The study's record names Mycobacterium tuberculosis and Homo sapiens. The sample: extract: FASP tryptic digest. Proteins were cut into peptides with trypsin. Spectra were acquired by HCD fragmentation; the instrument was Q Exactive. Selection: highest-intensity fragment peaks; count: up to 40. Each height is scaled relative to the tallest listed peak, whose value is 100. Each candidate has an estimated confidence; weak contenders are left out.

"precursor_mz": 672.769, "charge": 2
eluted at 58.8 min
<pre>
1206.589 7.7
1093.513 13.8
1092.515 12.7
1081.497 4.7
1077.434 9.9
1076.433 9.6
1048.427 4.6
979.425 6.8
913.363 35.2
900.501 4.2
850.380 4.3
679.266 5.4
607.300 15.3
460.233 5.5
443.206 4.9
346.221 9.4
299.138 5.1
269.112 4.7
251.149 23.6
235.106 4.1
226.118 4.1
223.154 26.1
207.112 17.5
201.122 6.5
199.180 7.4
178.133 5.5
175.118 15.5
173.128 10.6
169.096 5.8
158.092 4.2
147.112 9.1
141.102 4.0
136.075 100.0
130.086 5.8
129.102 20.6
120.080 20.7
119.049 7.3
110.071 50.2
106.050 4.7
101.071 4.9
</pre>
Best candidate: SFEDRYDYYS
Estimated probability: 0.55
Competing matches: none found
Identified fragments: imm(Y) 136.075, b7 913.363, imm(F) 120.080, a2 207.112, b8 isotope 1077.434, b8 1076.433, y1 106.050, y2 269.112, a8 1048.427, b2 235.106